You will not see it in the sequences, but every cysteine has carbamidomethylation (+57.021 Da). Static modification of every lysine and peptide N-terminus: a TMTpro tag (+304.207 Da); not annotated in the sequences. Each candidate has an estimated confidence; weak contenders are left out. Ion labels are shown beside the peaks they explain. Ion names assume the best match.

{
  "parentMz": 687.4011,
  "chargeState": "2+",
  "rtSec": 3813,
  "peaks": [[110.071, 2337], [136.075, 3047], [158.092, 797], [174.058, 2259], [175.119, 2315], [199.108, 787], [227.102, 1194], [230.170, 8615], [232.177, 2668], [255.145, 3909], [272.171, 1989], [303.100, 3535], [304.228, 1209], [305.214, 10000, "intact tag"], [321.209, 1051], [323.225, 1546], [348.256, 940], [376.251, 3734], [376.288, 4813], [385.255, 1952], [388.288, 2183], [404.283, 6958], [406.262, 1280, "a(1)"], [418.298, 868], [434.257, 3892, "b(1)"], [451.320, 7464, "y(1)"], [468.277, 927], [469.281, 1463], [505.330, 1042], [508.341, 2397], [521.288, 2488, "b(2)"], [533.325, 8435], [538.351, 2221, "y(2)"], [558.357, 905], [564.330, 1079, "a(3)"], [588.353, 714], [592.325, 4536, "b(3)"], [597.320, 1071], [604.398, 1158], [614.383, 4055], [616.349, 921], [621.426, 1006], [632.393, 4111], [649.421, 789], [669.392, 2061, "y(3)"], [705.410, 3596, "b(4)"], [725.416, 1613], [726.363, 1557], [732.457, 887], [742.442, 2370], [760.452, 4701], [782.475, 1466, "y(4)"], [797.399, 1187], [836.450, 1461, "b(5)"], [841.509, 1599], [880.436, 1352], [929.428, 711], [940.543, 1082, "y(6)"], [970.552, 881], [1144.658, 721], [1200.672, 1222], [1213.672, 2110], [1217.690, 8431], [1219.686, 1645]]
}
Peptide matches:
#1 ESALMSK, firm
Modifications: only the fixed ones
Calculated monoisotopic mass: 1372.7881 Da
Matched intensity: 26%
Bond coverage: 6 of 6
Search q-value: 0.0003
Residues the ladder does not order: none

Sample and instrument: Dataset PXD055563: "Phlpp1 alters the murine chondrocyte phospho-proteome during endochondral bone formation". This sample is of Mus musculus origin. Proteolysis: trypsin. Tandem mass spectra were obtained on Orbitrap Fusion Lumos.